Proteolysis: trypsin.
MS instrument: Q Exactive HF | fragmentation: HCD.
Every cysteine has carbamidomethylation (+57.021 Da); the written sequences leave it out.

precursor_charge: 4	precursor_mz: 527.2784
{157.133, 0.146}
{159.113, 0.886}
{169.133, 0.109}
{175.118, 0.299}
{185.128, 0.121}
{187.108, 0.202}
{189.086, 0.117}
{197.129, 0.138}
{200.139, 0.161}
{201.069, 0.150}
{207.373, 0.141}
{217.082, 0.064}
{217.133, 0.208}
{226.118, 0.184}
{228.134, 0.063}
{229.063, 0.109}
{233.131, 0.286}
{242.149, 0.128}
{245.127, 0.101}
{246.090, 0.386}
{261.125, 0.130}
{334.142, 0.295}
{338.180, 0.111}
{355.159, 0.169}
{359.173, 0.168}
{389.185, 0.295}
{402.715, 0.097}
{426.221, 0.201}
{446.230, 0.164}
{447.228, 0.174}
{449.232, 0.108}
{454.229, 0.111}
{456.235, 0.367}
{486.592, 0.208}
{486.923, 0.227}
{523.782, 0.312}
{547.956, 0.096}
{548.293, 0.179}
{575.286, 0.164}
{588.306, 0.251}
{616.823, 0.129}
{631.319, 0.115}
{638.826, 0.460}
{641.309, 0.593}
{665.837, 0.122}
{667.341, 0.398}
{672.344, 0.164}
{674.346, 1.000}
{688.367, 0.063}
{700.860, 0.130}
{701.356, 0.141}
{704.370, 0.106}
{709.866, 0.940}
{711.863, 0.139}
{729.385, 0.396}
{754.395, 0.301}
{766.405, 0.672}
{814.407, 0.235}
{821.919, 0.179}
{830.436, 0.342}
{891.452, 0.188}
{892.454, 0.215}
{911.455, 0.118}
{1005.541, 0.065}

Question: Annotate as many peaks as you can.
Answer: y11^2 (674.346), y12^2 (709.866), a2 (159.113), y13^2 (766.405), y10^2 (638.826), b8 (830.436), y8^2 (523.782), y1 (175.118), b3 (334.142), internal M(+15.99)LQ (389.185), internal M(+15.99)L-CO (233.131), y9^2 (588.306), b2 (187.108), y10^3 (426.221), y5^3 (226.118), y14-NH3^2 (821.919), b4 (447.228), b5 (575.286), internal IA-CO (157.133), y12-NH3^2 (701.356), internal M(+15.99)L (261.125), y12-H2O^2 (700.860), internal LQ (242.149), y11-NH3^2 (665.837), internal IA (185.128), internal ES-CO (189.086), y6^2 (402.715), internal ES (217.082), b6 (688.367)

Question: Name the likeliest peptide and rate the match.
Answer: SVM(+15.99)LQIAATELEKEESRR
ID confidence: 0.99

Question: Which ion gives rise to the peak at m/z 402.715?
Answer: m/z 402.715 = y6^2; the last 6 residues (KEESRR), charge 2+.

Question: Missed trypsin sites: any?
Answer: 2 missed, following K13 and R17.

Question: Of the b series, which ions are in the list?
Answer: b2, b3, b4, b5, b6 and b8.

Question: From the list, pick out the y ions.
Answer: y1, y5, y6, y8, y9, y10, y11, y12 and y13.